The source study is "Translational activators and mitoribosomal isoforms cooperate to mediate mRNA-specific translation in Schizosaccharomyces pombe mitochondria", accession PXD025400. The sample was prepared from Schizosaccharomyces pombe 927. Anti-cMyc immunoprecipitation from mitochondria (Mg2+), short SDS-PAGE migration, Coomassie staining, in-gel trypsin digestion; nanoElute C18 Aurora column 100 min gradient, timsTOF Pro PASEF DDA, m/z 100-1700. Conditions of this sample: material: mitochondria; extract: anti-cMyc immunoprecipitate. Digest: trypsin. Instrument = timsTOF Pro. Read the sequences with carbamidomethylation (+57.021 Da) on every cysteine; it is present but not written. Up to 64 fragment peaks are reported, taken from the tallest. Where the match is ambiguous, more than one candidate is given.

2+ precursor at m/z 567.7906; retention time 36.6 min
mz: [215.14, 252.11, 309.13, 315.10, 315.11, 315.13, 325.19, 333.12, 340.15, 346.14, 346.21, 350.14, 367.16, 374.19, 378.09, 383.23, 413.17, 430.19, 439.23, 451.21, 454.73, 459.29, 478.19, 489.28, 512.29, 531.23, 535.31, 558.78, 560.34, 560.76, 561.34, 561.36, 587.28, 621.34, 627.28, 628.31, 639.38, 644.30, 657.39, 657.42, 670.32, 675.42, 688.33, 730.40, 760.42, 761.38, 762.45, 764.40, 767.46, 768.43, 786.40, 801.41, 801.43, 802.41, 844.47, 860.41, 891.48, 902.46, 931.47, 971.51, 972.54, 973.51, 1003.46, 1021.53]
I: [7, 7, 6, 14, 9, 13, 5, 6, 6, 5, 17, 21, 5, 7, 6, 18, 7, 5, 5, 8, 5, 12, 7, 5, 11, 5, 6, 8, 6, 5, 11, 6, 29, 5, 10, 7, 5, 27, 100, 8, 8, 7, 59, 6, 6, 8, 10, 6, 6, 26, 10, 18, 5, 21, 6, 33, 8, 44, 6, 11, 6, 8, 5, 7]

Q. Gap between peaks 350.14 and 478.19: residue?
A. A difference of 128.05 is observed; it matches glutamine (Q), residue mass 128.06.

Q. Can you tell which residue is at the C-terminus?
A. Lysine, K.

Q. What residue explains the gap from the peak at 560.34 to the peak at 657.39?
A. Observed 97.05, residue mass 97.05, matched to proline (P).

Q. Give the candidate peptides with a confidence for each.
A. YGEQPTLAQK [99%]

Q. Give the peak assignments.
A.
| m/z | ion |
|---|---|
| 657.39 | y6+ |
| 860.41 | b8+ |
| 768.43 | y7-NH3+ |
| 350.14 | b3+ |
| 383.23 | int. PTLA |
| 346.21 | y3+ |
| 315.13 | int. GEQ |
| 459.29 | y4+ |
| 971.51 | y9+ |
| 558.78 | precursor-H2O++ |
| 478.19 | b4+ |
| 560.34 | y5+ |
| 639.38 | y6-H2O+ |
Looks chimeric with: CATITPDEAR, charge 2, m/z 567.27; its peaks: y5+ 587.28, y6+ 688.33, y7+ 801.41, y8+ 902.46